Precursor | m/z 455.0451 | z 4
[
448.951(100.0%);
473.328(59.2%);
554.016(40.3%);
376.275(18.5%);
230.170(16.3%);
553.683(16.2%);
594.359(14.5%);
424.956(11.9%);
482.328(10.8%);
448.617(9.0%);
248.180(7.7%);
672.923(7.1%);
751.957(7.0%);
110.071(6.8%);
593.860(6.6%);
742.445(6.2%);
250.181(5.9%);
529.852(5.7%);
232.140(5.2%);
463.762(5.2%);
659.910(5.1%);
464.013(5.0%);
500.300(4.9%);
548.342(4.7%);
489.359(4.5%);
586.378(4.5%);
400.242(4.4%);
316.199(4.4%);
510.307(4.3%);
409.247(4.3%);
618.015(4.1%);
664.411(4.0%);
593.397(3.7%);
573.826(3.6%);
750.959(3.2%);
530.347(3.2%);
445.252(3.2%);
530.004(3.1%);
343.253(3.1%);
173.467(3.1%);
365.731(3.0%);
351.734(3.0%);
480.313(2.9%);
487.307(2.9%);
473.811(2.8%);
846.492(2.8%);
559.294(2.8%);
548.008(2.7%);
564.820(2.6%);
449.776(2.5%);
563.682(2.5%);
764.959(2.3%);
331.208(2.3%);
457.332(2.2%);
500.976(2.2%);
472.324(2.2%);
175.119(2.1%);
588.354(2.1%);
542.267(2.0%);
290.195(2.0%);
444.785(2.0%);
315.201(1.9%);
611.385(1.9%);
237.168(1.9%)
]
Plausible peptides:
#1 (tmt)-IRPYLK(tmt)DPK(tmt) (0.99)
Modified residues: a TMT 6/10/11-plex tag on the N-terminus, a TMT 6/10/11-plex tag on K6 and a TMT 6/10/11-plex tag on K9
Formula: C77[13C]12H148N17[15N]3O19
Mass error: -1.7 ppm
Protein match: BTB domain-containing protein (CTHT_0050450, G0SD17)
Position in protein: 461-469
Measured neutral mass: 1816.151 Da
Stretches of unproven order: L5-K6
Annotation:
| m/z | ion |
|---|---|
| 230.170 | tag ion |
| 237.168 | y2(2+) |
| 250.181 | b2(2+) |
| 290.195 | b3-NH3(2+) |
| 343.253 | b1 |
| 376.275 | y1 |
| 448.951 | b7(3+) |
| 473.328 | y2 |
| 482.328 | b2-NH3 |
| 529.852 | y5(2+) |
| 586.378 | internal-LK(tmt)D |
| 588.354 | y3 |
| 611.385 | y6(2+) |
| 659.910 | y7(2+) |
| 664.411 | b7-NH3(2+) |
| 672.923 | b7(2+) |
| 742.445 | b4-NH3 |
| 846.492 | internal-PYLK(tmt)D |

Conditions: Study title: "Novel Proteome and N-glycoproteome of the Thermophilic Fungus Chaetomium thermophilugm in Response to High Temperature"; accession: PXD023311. The biological source of the sample is Thermochaetoides thermophila. Digestion: trypsin. MS instrument: Q Exactive Plus | fragmentation: HCD.